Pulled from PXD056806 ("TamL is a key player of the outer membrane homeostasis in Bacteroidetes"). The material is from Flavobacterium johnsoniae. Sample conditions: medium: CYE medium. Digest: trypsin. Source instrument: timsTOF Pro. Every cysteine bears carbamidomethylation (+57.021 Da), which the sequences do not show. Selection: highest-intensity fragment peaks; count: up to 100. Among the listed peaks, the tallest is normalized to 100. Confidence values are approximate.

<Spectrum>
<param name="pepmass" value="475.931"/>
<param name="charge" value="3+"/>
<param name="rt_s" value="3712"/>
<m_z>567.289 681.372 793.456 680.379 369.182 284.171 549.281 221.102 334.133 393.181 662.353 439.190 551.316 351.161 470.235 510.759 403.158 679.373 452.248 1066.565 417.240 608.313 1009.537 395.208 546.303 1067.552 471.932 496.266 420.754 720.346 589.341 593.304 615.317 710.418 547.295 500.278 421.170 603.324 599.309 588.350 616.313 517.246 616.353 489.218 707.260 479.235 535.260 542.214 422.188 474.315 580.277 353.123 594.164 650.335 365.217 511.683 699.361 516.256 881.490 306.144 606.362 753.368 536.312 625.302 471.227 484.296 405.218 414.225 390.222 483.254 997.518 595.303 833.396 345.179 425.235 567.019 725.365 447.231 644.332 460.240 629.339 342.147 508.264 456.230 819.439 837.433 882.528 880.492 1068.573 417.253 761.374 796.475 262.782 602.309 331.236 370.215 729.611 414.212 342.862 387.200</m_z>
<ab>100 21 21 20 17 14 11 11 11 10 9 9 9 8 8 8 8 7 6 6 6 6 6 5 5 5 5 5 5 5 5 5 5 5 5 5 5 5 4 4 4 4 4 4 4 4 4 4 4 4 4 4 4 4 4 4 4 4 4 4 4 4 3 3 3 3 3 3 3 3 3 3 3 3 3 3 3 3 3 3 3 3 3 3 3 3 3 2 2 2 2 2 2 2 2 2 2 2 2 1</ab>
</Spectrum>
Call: VIFGESILPGEHK
Estimated probability: 99%
Modifications: none
Formula: C66H104N16O19
Theoretical neutral mass: 1424.7664 Da
Intensity explained: 37%
Bonds covered: 8 of 12
Peak assignments: 284.17 (y(2)+), 395.21 (y(3)-H2O+), 417.25 (b(4)+), 470.24 (y(4)+), 496.27 (y(9)-H2O++), 546.30 (b(5)+), 549.28 (y(5)-H2O+), 567.29 (y(5)+), 615.32 (b(6)-H2O+), 662.35 (y(6)-H2O+), 680.38 (y(6)+), 793.46 (y(7)+), 880.49 (y(8)+), 1009.54 (y(9)+), 1066.57 (y(10)+)